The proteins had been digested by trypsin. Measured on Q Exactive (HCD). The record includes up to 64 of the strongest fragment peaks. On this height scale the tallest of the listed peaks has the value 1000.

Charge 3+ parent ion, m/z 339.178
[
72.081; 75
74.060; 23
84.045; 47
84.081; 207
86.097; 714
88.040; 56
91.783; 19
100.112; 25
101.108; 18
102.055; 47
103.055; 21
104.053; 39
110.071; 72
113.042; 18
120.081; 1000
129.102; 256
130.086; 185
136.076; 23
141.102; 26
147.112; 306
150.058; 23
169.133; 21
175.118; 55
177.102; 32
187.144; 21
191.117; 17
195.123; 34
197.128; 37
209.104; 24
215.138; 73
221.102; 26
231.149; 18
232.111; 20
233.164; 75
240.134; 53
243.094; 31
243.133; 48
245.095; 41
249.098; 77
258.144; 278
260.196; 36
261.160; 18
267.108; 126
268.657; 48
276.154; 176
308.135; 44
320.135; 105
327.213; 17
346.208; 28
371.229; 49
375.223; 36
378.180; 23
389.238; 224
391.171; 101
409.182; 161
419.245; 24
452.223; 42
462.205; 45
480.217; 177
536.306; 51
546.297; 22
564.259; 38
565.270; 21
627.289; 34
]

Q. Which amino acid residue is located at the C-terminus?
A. Lysine, symbol K.

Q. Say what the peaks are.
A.
147.112,y1
74.060,y1^2
276.154,y2
389.238,y3
195.123,y3^2
536.306,y4
268.657,y4^2
267.108,b2
409.182,b4
480.217,b5
627.289,b6
129.102,y1-H2O
130.086,y1-NH3
258.144,y2-H2O
371.229,y3-H2O
249.098,b2-H2O
320.135,b3-H2O
391.171,b4-H2O
462.205,b5-H2O
102.055,a1
452.223,a5
209.104,internal-HA
215.138,internal-IE-CO
233.164,internal-FI-CO
243.133,internal-IE
261.160,internal-FI
84.045,imm(E-H2O)
84.081,imm(K-NH3)
86.097,imm(L/I)
101.108,imm(K)
110.071,imm(H)
120.081,imm(F)

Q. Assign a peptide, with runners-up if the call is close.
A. EHAAAFIEK 0.99

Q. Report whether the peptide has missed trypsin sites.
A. None present.